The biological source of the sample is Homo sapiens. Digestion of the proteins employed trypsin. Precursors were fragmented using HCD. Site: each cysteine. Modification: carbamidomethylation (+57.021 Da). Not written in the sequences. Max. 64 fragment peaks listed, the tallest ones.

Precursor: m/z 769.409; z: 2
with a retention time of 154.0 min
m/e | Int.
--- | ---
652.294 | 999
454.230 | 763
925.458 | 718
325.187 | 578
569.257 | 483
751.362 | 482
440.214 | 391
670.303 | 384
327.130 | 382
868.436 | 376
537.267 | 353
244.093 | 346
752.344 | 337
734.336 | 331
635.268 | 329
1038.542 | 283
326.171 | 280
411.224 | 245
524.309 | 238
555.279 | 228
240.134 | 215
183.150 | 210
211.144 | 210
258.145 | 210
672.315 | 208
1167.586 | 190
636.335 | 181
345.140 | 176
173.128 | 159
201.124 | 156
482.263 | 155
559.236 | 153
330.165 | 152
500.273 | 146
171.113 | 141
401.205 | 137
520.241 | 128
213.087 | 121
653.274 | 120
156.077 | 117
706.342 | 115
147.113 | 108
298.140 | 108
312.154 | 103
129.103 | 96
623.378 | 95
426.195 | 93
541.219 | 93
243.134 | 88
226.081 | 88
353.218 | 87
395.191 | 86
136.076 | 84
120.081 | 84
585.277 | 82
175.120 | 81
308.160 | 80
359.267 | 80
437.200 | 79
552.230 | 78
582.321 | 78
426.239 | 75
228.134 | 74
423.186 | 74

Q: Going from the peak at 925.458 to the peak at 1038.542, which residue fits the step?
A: Gap: 113.084 | Match: leucine or isoleucine (L/I) | Residue mass: 113.084

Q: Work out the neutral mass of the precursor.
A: 1536.803 Da, i.e. (m/z − 1.00728) × 2.

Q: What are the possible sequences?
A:
- VASIEIGPVSGQIMH (very strong, 99%)

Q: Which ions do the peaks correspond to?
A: 156.08 -> y1, 171.11 -> b2, 240.13 -> b3-H2O, 258.15 -> b3, 312.15 -> internal SIE-H2O, 330.17 -> internal SIE, 353.22 -> b4-H2O, 401.21 -> internal ASIE, 454.23 -> y9-H2O²⁺, 482.26 -> b5-H2O, 500.27 -> b5, 582.32 -> internal PVSGQI, 585.28 -> y5, 672.32 -> y6, 868.44 -> y8, 925.46 -> y9, 1038.54 -> y10, 1167.59 -> y11

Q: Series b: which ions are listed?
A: b2, b3 and b5.

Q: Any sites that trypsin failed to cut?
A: No site was missed.

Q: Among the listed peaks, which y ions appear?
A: y1, y5, y6, y8, y9, y10 and y11.

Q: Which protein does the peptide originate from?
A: Titin (TTN, Q8WZ42), residues 32489 to 32503.